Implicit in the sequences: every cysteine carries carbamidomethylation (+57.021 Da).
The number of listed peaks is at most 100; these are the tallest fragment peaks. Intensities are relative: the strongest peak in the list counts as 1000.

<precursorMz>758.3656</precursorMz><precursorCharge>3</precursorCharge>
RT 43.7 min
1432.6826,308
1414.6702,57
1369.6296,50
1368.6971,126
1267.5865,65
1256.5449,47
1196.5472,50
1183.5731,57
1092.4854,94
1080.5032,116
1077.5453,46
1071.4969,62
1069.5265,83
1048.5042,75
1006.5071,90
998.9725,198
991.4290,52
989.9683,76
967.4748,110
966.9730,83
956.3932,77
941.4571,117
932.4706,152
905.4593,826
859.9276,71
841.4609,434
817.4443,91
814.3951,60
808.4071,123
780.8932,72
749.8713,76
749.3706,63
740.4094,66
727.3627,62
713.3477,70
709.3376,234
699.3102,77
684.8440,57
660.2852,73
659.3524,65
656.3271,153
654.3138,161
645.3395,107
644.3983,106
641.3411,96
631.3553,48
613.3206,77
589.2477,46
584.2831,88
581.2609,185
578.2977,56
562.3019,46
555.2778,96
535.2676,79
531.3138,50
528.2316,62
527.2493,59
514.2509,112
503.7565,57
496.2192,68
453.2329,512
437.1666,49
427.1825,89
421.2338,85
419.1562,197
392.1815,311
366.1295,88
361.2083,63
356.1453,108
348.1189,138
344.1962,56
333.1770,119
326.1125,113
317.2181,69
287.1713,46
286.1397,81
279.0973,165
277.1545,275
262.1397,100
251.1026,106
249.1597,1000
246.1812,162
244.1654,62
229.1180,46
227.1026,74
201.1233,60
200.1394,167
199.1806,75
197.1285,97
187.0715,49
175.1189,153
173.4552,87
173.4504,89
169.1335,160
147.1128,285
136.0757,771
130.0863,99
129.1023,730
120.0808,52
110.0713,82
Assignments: 249.16 -> a2, 905.46 -> y8, 136.08 -> immonium Y, 129.10 -> y1-H2O, 453.23 -> y8++, 841.46 -> y8-CH4SO, 392.18 -> b3, 1432.68 -> y13, 147.11 -> y1, 277.15 -> b2, 709.34 -> y6, 998.97 -> y18++, 200.14 -> int(AK), 279.10 -> int(YD), 246.18 -> y2, 169.13 -> int(PV-CO), 348.12 -> int(DYS-H2O), 808.41 -> y7, 941.46 -> y17++, 1080.50 -> y19++, 967.47 -> y18-CH4SO++ 13C, 356.15 -> int(PEE), 645.34 -> y6-CH4SO, 251.10 -> int(YS), 130.09 -> y1-NH3, 197.13 -> int(PV), 1006.51 -> y9, 427.18 -> int(PEEA), 366.13 -> int(DYS), 421.23 -> y8-CH4SO++, 966.97 -> y18-CH4SO++, 989.97 -> y18-H2O++, 1048.50 -> y19-CH4SO++, 227.10 -> int(PE), 660.29 -> int(PVMNM(+15.99)A), 780.89 -> y14++, 859.93 -> y16++, 317.22 -> y3, 1267.59 -> b11, 528.23 -> int(PEEAT), 1071.50 -> y19-H2O++, 503.76 -> y9++, 1414.67 -> y13-H2O, 578.30 -> y5, 1196.55 -> b10, 437.17 -> int(DYSA), 589.25 -> int(PVMNM(+15.99)), 1077.55 -> y10, 287.17 -> int(SAK)
Peptide call: IYDYSAKPEEATPVMNM(+15.99)AVK
Match probability: 0.55
Could also be: IYDYSAKPEEATPVM(+15.99)NMAVK (prob. 0.45)
Protein: Flagellar motor rotation protein MotB (motB, A0AA86AMQ5)
Taxon: Sulfurospirillum multivorans
Precursor neutral mass: 2272.075 Da

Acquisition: Organisms in this study: Sulfurospirillum multivorans and Sulfurospirillum cavolei NBRC 109482. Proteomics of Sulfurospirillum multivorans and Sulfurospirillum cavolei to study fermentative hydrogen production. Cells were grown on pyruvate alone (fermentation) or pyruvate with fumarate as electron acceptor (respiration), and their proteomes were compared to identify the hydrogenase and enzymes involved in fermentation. Sample details: material: cells; extract: crude extract, short SDS gel cleanup. Protease for the digest: trypsin. The spectra come from Orbitrap Fusion, and fragmentation was by HCD.